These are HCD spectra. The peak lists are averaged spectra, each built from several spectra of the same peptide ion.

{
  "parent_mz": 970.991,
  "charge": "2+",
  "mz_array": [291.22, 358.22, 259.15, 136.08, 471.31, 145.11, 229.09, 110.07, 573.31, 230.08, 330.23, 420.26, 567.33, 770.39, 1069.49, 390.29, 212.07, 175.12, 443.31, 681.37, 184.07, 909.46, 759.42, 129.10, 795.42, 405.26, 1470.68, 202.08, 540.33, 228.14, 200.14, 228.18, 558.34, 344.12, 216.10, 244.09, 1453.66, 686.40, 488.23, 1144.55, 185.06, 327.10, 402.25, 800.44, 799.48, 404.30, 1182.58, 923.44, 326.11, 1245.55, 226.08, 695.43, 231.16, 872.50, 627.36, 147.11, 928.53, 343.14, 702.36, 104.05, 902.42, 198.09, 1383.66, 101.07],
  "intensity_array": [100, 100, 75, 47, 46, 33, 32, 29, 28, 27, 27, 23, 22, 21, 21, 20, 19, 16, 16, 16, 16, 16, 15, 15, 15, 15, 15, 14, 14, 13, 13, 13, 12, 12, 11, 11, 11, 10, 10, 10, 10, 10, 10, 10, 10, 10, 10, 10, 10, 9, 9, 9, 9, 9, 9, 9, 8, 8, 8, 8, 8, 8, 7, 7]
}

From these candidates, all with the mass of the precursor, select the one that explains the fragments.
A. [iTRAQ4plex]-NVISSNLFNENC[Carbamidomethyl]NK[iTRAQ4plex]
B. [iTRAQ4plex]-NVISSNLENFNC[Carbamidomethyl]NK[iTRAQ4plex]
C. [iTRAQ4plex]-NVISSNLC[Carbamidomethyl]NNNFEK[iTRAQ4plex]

C

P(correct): 0.99
Peak labels:
whole tag: 145.11
internal SN-H2O: 184.07
internal NL-CO: 200.14
internal SN: 202.08
internal NL: 228.14
internal NN: 229.09
a1+: 231.16
b1+: 259.15
y1+: 291.22
a2+: 330.23
internal NNN: 343.14
b2+: 358.22
y2-H2O+: 402.25
y2+: 420.26
a3+: 443.31
b3+: 471.31
b4-H2O+: 540.33
b4+: 558.34
y3+: 567.33
b5-H2O+: 627.36
y4+: 681.37
b6+: 759.42
y5+: 795.42
b7+: 872.50
y6+: 909.46
y7+: 1069.49
y8+: 1182.58
y10+: 1383.66
y11-NH3+: 1453.66
y11+: 1470.68